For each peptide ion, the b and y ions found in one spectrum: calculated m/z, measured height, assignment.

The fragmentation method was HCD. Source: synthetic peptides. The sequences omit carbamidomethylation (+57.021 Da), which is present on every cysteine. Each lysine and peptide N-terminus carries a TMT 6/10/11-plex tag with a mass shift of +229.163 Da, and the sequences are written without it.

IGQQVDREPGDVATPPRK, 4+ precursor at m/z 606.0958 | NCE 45
315.218	3	y3²⁺
343.254	28	b1
363.745	30	y4²⁺
376.276	39	y1
400.276	22	b2
414.269	4	y5²⁺
449.787	6	y6²⁺
499.321	38	y7²⁺
513.798	15	b7²⁺
517.965	7	y12³⁺
528.334	37	b3
532.377	2	y2
556.835	4	y8²⁺
578.320	9	b8²⁺
585.346	9	y9²⁺
626.846	1	b9²⁺
629.430	5	y3
633.872	27	y10²⁺
655.357	5	b10²⁺
656.393	30	b4
682.703	1	b17³⁺
693.710	2	y17³⁺
698.393	6	y11²⁺
712.870	100	b11²⁺
726.482	13	y4
762.404	11	b12²⁺
776.444	2	y12²⁺
797.923	7	b13²⁺
848.447	1	b14²⁺
870.488	16	b6
898.567	4	y6
1011.550	1	y16²⁺
1040.061	1	y17²⁺
1169.684	1	y9
1266.737	3	y10

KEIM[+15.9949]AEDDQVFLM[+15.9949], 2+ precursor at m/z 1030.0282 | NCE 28
166.053	25	y1
279.137	28	y2
426.206	25	y3
525.274	5	y4
587.428	3	b1
588.839	3	b6²⁺
646.352	13	b7²⁺
653.333	2	y5
703.866	32	b8²⁺
716.471	3	b2
767.895	66	b9²⁺
817.429	100	b10²⁺
829.555	4	b3
890.963	89	b11²⁺
947.505	39	b12²⁺
976.590	2	b4
1047.627	1	b5
1176.670	2	b6
1291.697	3	b7
1406.724	4	b8
1534.782	4	b9
1633.851	6	b10
1780.919	2	b11

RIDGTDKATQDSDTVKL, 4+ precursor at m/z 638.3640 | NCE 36
132.102	6	y1
193.639	2	b1²⁺
250.181	2	b2²⁺
307.695	75	b3²⁺
336.206	2	b4²⁺
415.584	5	b7³⁺
439.263	5	b8³⁺
444.243	27	b6²⁺
472.945	6	b9³⁺
489.360	100	y2
515.631	18	b10³⁺
553.974	83	b11³⁺
582.984	14	b12³⁺
588.428	35	y3
614.382	16	b3
621.327	88	b13³⁺
622.872	15	b7²⁺
627.351	9	y13³⁺
646.358	4	y14³⁺
655.009	22	b14³⁺
658.390	9	b8²⁺
688.032	10	b15³⁺
689.476	30	y4
708.914	5	b9²⁺
772.943	4	b10²⁺
804.503	12	y5
830.457	16	b11²⁺
832.485	6	y11²⁺
887.478	8	b6
891.535	16	y6
931.486	20	b13²⁺
969.033	9	y14²⁺
982.010	6	b14²⁺
1006.562	5	y7

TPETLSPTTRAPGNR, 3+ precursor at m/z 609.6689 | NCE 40
175.119	50	y1
222.122	2	y4²⁺
289.162	2	y2
331.218	68	b1
335.691	3	y6²⁺
346.183	3	y3
386.215	4	y7²⁺
436.738	1	y8²⁺
443.236	41	y4
485.265	14	y9²⁺
514.273	35	y5
557.313	44	b3
585.323	7	y11²⁺
635.847	34	y12²⁺
657.367	11	b10²⁺
658.361	71	b4
670.374	1	y6
692.885	2	b11²⁺
700.368	9	y13²⁺
748.894	100	y14²⁺
769.922	2	b13²⁺
771.445	26	b5
826.944	19	b14²⁺
858.477	25	b6
872.470	1	y8
955.530	1	b7
969.522	7	y9
1056.554	5	y10
1157.625	2	b9
1169.639	2	y11
1270.686	1	y12
1496.782	2	y14

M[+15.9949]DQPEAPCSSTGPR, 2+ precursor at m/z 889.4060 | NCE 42
175.119	30	y1
272.172	23	y2
329.193	48	y3
377.206	12	b1
430.241	33	y4
431.198	3	y8²⁺
492.233	32	b2
517.273	25	y5
604.305	23	y6
620.291	23	b3
764.336	10	y7
846.386	10	b5
861.388	82	y8
917.424	12	b6
932.425	100	y9
1061.468	13	y10
1158.521	95	y11
1286.579	60	y12
1401.606	23	y13

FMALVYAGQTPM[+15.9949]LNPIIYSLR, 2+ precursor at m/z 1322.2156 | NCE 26
175.119	7	y1
375.235	7	y3
377.239	11	b1
508.279	11	b2
538.298	22	y4
579.316	22	b3
651.382	11	y5
692.400	44	b4
791.469	100	b5
861.519	37	y7
954.532	59	b6
975.562	15	y8
1025.569	78	b7
1082.591	19	b8
1088.646	4	y9
1210.649	41	b9
1311.697	81	b10
1332.734	74	y11
1433.782	30	y12
1561.841	11	y13
1618.862	41	y14
1668.869	7	b13
1689.899	26	y15
1782.912	11	b14
1852.963	30	y16
1952.031	11	y17

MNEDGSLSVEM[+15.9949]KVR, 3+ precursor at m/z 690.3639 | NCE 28
175.119	33	y1
361.211	33	b1
389.744	33	y4²⁺
675.884	100	y10²⁺
719.323	83	b4
863.377	17	b6

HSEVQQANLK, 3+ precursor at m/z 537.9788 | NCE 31
292.156	35	b3²⁺
341.690	37	b4²⁺
367.229	10	b1
376.276	71	y1
405.719	71	b5²⁺
454.261	6	b2
469.748	75	b6²⁺
489.360	44	y2
505.267	35	b7²⁺
562.288	8	b8²⁺
583.304	58	b3
603.403	100	y3
618.830	6	b9²⁺
674.440	69	y4
682.372	77	b4
802.498	27	y5
810.431	56	b5
938.489	10	b6
1009.526	4	b7

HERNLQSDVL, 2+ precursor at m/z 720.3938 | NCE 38
132.102	1	y1
231.170	3	y2
367.229	4	b1
440.254	3	b5²⁺
496.272	5	b2
504.283	10	b6²⁺
547.799	3	b7²⁺
605.312	100	b8²⁺
652.373	1	b3
654.847	12	b9²⁺
879.500	1	b5
944.516	2	y8
1007.558	1	b6
1073.559	2	y9
1209.617	3	b8